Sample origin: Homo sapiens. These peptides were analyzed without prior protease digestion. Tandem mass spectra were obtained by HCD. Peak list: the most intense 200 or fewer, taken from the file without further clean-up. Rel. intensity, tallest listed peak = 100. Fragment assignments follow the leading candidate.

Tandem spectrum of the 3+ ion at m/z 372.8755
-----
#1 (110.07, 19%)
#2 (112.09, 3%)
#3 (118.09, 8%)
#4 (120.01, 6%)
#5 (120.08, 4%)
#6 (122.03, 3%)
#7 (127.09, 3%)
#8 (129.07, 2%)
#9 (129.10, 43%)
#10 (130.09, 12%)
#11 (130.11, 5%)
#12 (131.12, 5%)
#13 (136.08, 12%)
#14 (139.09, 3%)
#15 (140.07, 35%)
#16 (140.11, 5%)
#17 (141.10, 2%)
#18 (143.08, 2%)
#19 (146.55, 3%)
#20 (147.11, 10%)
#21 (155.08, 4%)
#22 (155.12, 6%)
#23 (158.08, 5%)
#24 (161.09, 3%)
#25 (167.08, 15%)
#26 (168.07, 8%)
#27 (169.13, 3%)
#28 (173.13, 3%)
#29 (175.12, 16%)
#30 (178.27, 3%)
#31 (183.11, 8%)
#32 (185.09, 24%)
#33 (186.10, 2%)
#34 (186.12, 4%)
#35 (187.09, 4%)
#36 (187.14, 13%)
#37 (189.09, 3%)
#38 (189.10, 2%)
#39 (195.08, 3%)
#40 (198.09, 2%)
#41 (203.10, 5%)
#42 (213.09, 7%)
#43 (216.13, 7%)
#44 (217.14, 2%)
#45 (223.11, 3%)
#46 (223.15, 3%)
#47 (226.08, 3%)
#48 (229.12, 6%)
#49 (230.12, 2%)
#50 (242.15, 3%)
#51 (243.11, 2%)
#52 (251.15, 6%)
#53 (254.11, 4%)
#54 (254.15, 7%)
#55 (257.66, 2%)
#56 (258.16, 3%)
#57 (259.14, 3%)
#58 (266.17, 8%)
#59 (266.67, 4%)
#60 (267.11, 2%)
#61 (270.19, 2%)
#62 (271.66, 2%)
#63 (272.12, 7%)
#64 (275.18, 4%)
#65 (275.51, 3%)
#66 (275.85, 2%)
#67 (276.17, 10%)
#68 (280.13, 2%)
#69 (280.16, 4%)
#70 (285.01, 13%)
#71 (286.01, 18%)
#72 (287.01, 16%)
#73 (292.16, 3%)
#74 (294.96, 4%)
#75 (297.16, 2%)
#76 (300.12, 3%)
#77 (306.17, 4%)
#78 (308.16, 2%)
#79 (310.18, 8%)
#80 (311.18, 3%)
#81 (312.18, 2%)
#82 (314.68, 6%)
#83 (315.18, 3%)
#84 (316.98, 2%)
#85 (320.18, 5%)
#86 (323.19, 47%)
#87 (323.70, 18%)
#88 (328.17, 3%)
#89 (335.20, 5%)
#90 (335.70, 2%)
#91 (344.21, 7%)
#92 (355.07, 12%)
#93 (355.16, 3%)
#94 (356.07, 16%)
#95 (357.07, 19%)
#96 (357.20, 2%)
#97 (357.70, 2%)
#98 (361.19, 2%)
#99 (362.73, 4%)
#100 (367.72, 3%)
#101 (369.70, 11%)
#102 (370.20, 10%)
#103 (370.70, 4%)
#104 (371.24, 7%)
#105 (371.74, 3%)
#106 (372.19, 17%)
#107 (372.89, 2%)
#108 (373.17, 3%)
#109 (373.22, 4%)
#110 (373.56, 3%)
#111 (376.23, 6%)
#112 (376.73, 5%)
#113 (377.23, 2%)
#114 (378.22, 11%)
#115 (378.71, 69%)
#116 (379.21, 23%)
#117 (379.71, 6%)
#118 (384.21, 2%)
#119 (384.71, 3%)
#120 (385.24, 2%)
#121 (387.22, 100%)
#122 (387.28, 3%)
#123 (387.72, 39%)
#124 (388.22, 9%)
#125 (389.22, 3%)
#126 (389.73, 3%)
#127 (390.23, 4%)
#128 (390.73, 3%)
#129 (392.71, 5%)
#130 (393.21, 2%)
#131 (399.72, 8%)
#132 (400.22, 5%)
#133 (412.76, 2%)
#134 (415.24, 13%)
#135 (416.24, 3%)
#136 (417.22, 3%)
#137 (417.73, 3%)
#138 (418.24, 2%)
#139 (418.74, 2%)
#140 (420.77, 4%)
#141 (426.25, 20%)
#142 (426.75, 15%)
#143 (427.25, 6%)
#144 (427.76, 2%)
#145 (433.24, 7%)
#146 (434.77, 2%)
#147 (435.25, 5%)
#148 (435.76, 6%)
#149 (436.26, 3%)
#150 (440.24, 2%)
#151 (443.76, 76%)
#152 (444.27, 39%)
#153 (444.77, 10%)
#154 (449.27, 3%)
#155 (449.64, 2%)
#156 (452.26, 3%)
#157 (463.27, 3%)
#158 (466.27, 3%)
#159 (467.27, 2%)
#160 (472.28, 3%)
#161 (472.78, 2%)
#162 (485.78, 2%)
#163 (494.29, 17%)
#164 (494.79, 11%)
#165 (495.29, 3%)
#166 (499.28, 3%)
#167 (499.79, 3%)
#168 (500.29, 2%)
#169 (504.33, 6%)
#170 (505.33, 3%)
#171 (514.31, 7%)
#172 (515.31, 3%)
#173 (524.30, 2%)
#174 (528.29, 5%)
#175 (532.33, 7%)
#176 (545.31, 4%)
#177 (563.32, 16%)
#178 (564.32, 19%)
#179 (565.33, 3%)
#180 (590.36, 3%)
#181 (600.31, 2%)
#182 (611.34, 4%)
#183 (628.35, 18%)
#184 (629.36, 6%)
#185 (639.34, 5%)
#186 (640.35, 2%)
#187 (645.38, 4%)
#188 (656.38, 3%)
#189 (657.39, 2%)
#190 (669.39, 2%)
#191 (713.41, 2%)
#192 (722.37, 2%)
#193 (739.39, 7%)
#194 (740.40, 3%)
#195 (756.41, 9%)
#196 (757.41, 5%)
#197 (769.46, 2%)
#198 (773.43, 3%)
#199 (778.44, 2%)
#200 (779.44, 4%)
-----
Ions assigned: immonium R-17 112.09, y1 175.12, a2 203.10, b2-18 213.09, y4-17^2 257.66, y2-18 258.16, y2-17 259.14, y4^2 266.17, y4^2+i 266.67, y2 276.17, y5-17^2 314.68, y5-17^2+i 315.18, y5^2 323.19, y5^2+i 323.70, y6-18^2 378.22, y6-17^2 378.71, y6-17^2+i 379.21, y6-17^2+2i 379.71, y6^2 387.22, y6^2+i 387.72, y6^2+2i 388.22, y3-17 415.24, y3-17+i 416.24, y7^2 443.76, y7^2+i 444.27, y7^2+2i 444.77, y8^2 494.29, y8^2+i 494.79, y8^2+2i 495.29, y4-17 514.31, y4-17+i 515.31, y5-17 628.35, y5-17+i 629.36, y5 645.38, y6-17 756.41, y6-17+i 757.41
Interpretation: ETLQNVRTR (confidence 99%)
Modifications: none
Chemical formula: C45H81N17O16
Share of listed intensity explained: 41%
Cleavages seen: 7 of 8
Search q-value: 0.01
Taxon: Homo sapiens